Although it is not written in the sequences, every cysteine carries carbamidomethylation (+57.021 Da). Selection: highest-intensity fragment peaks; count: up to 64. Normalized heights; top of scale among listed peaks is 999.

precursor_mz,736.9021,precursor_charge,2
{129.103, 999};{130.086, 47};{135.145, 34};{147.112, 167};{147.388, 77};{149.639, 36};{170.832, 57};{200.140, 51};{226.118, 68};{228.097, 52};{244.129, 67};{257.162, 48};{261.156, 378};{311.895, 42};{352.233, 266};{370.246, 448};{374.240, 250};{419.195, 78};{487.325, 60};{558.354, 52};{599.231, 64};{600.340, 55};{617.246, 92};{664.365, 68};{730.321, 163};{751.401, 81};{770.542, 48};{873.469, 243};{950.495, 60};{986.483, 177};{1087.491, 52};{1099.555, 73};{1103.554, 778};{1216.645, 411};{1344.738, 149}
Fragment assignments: y_1-H2O 129.103, y_1-NH3 130.086, y_1 147.112, internal-AK 200.140, y_2-NH3 244.129, b_3 257.162, y_2 261.156, b_4-H2O 352.233, b_4 370.246, y_3 374.240, y_4 487.325, y_5 558.354, b_6 600.340, y_12-NH3++ 664.365, y_8 873.469, b_10 986.483, b_11 1099.555, y_10 1103.554, y_11 1216.645, y_12 1344.738
Best candidate: GAKLTEAEDAIINK
Conf.: confident
Could also be: none
Mods: none
Precursor error: +1.0 ppm
Bond coverage: 9 of 13
Neutral mass: 1471.790 Da

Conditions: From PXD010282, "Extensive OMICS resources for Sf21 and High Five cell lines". The study covers Spodoptera frugiperda and Trichoplusia ni. Recorded for this sample: strain: High Five; material: cells; extract: tryptic peptides, high pH reversed-phase prefractionated; method: MaxQuant Andromeda peak list, HCD FTMS. Peptides were generated by digestion with trypsin. The peak lists were processed by MaxQuant, which moves fragments of known charge to their 1+ m/z.